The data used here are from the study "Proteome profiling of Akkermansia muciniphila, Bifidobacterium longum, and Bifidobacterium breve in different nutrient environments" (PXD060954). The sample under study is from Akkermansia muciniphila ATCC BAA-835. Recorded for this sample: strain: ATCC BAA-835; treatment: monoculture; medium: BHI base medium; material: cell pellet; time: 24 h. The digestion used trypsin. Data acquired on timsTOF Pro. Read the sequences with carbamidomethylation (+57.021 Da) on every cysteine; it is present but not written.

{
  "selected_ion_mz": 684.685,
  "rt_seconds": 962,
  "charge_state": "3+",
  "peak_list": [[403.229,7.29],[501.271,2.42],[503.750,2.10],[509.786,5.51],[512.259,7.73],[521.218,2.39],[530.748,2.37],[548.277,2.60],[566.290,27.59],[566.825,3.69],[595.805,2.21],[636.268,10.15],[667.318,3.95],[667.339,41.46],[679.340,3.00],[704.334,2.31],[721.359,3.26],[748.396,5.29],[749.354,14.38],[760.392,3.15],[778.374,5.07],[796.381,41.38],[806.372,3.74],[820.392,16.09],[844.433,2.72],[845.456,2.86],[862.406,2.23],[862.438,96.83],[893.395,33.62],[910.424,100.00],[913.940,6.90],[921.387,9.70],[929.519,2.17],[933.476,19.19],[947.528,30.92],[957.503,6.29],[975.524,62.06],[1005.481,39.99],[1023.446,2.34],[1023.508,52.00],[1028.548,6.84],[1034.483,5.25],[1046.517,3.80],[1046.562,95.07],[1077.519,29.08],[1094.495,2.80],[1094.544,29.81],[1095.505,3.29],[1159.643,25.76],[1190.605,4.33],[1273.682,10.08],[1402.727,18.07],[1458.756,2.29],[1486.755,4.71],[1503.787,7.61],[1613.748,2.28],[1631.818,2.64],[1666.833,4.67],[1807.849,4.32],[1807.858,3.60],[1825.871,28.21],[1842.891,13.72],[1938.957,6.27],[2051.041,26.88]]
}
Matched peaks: 862.44 b8 | 1046.56 b10 | 975.52 b9 | 667.34 y5 | 796.38 y6 | 893.40 y7 | 947.53 a9 | 1077.52 y9 | 1825.87 y16 | 566.29 y4 | 1159.64 b11 | 636.27 int. PHTGEN | 403.23 y3 | 1028.55 b10-H2O | 957.50 b9-H2O | 1938.96 y17 | 748.40 b7 | 778.37 y6-H2O | 1486.76 b14 | 1190.61 y10 | 1807.86 y16-H2O | 844.43 b8-H2O | 1631.82 b15-H2O | 548.28 y4-H2O | 530.75 y9-NH3++ | 1458.76 a14 | 595.81 y10++ | 503.75 y8++
ID: LLPHTGENIALN(-nh3)ETYVER
Match probability: 0.65
Precursor neutral mass: 2051.033 Da